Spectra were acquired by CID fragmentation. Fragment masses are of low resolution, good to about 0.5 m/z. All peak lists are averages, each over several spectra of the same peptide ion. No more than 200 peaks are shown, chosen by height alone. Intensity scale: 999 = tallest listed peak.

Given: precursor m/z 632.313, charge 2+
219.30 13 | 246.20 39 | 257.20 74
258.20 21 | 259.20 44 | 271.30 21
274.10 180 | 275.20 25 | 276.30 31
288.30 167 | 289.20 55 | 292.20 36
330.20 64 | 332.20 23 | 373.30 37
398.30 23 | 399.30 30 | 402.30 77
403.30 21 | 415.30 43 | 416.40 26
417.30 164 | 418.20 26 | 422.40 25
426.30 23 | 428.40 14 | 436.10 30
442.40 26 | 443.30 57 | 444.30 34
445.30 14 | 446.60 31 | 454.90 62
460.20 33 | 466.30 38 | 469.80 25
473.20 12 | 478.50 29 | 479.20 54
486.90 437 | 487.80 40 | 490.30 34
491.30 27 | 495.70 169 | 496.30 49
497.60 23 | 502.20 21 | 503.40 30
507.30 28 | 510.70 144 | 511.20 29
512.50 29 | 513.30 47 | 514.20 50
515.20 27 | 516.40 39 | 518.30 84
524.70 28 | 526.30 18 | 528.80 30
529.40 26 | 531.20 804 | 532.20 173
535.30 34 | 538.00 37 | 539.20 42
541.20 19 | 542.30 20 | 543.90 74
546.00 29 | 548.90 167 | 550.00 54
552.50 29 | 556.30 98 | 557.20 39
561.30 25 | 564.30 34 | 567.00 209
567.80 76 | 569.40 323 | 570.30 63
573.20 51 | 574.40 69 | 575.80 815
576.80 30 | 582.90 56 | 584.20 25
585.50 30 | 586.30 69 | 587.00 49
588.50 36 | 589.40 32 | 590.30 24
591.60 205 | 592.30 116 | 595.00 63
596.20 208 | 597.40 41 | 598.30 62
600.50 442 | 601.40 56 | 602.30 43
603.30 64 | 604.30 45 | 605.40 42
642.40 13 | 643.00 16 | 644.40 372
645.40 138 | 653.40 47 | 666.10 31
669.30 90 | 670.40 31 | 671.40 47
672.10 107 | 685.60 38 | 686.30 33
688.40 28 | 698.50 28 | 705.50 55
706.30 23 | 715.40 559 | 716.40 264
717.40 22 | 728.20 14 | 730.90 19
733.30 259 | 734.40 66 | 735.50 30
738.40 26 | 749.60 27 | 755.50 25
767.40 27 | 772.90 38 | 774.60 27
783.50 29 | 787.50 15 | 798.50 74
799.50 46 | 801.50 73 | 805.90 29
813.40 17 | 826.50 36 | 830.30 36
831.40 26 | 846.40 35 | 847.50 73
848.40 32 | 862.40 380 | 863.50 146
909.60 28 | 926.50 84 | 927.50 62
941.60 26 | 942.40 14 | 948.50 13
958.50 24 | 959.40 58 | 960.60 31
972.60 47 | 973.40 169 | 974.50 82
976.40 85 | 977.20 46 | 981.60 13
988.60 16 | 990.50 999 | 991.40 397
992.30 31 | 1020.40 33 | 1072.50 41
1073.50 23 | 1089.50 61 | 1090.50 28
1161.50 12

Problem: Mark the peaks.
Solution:
y2 +LR 288.30
y3 +E 417.30
y5 +IN 644.40
y6 +A 715.40
y7 +M(ox) 862.40
y8 +Q 990.50
y8++ 495.70
y9++ +C(cam) 575.80
b2 +LC(cam) 274.10
b6 733.30
b8 +NE 976.40
b9 +L 1089.50
y4-H2O 513.30
y8-NH3 973.40
y8-H2O++ 486.90
y9-H2O++ 567.00
b7-NH3 830.30
b8-NH3 959.40
b9-NH3 1072.50
y4 or b4-H2O 531.20
y3 M+1 418.20
y5 M+1 645.40
y6 M+1 716.40
b6 M+1 734.40
y7 M+1 863.50
b8-NH3 M+1 960.60
y8-NH3 M+1 974.50
y8 M+1 991.40
b9-NH3 M+1 1073.50
b9 M+1 1090.50

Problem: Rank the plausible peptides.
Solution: LC(cam)QM(ox)AINELR
Confidence in the match: 0.99

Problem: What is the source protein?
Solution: NH(3)-dependent NAD(+) synthetase (nadE, P18843), residues 59 to 68.

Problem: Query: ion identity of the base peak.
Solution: Peak at m/z 990.50, assigned y8: the last 8 residues (QMAINELR), charge 1+.

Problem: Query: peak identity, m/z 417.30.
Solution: m/z 417.30 is assigned as y3, that is, the last 3 residues (ELR), charge 1+.

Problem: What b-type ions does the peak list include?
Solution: b2, b6, b8 and b9.